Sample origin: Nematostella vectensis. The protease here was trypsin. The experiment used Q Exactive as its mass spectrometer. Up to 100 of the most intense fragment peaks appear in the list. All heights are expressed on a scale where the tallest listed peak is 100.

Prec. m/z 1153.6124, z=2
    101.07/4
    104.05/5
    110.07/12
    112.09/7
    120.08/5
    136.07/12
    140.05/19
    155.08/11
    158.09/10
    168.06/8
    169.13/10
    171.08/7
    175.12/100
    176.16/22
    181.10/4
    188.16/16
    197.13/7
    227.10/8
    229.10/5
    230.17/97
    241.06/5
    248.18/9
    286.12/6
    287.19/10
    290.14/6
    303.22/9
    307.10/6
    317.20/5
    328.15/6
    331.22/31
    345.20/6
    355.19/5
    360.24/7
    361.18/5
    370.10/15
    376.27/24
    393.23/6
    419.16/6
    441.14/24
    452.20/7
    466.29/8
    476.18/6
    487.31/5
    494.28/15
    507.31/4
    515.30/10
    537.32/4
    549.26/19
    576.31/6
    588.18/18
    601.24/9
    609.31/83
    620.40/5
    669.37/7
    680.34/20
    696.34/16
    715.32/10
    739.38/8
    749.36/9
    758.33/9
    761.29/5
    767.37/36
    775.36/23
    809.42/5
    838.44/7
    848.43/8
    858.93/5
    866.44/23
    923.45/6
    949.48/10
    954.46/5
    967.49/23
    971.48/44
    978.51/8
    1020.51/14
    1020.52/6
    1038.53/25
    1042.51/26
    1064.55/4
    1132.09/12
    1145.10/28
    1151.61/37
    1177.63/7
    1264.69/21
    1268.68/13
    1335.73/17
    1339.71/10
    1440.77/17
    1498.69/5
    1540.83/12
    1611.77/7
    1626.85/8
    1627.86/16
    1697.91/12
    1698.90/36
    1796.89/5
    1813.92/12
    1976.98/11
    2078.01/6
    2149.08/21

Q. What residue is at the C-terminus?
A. Arginine, symbol R.

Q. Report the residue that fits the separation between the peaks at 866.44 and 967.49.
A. Peak-to-peak difference 101.05; matches threonine (T), residue mass 101.05.

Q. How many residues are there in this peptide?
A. A total of 20 residues.

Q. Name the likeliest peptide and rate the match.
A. [TMT6plex]-TYDASVTALLAPVPETSADR (99%)

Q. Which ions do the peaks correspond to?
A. imm R-NH3 (112.09), imm Y (136.07), y1-NH3 (158.09), internal-PV-CO (169.13), y1 (175.12), internal-PV (197.13), internal-PE (227.10), tag ion (230.17), y2 (290.14), a1 (303.22), internal-PET (328.15), b1 (331.22), y3 (361.18), a2 (466.29), b2 (494.28), y5 (549.26), internal-PETSAD (601.24), b3 (609.31), b4 (680.34), a5 (739.38), b5-H2O (749.36), y7-NH3 (758.33), b5 (767.37), y7 (775.36), a6 (838.44), b6-H2O (848.43), b6 (866.44), b7-H2O (949.48), y9-NH3 (954.46), b7 (967.49), y9 (971.48), b8-H2O (1020.52), b8 (1038.53), y10 (1042.51), parent-NH3++ (1145.10), b9 (1151.61), b10 (1264.69), y12 (1268.68), b11 (1335.73), y13 (1339.71), y14 (1440.77), y17 (1697.91)

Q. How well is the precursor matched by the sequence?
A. That is an error of +4.2 ppm, since the calculated m/z is 1153.6075.